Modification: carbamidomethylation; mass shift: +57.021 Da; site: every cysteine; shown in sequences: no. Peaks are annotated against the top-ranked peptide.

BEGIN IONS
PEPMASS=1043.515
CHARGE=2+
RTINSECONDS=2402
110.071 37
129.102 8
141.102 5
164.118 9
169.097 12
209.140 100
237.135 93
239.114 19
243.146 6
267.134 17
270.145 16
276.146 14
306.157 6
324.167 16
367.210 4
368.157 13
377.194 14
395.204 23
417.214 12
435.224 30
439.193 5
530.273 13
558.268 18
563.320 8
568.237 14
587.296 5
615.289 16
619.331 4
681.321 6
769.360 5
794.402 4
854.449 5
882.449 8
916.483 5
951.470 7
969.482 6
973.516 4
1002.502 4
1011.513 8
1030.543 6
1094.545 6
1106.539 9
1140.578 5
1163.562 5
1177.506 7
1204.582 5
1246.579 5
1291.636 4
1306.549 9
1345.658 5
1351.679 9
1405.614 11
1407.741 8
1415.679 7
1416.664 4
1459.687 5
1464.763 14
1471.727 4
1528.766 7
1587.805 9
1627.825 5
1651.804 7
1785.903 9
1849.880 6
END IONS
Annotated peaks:
m/z 267.134: y2
m/z 435.224: y4
m/z 563.320: y5
m/z 1204.582: y11
m/z 1471.727: y14
m/z 1528.766: y15
m/z 1849.880: y18
m/z 237.135: b2
m/z 324.167: b3
m/z 395.204: b4
m/z 558.268: b5
m/z 615.289: b6
m/z 769.360: b8
m/z 882.449: b9
m/z 969.482: b10
m/z 1106.539: b11
m/z 1163.562: b12
m/z 1651.804: b16
m/z 417.214: y4-H2O
m/z 1140.578: y11-CH4SO
m/z 1407.741: y14-CH4SO
m/z 1464.763: y15-CH4SO
m/z 1627.825: y16-CH4SO
m/z 1785.903: y18-CH4SO
m/z 306.157: b3-H2O
m/z 377.194: b4-H2O
m/z 951.470: b10-H2O
m/z 1345.658: b14-CH4SO
m/z 1587.805: b16-CH4SO
m/z 209.140: a2
m/z 367.210: a4
m/z 530.273: a5
m/z 587.296: a6
m/z 854.449: a9
m/z 1011.513: prec-CH4SO^2+
m/z 141.102: internal PA-CO
m/z 169.097: internal PA
m/z 243.146: internal NK
m/z 270.145: internal PAT
m/z 110.071: imm H
Leading candidate: HVSAYGPGLSHGM(ox)VNKPATF (confidence 99%)
Explained intensity: 76% | Bonds covered: 13 of 19 | From protein: Filamin-C (FLNC, Q14315) | Location: 1861-1880 | Measured neutral mass: 2085.015 Da

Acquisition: The sample was taken from Homo sapiens. Sample conditions: clinical group: histologically normal; time: adult; material: urinary bladder; extract: basic reversed-phase peptide fractionation; method: basic reversed-phase fractionation, LTQ Orbitrap Elite; fraction: 19. The fragments were produced by HCD.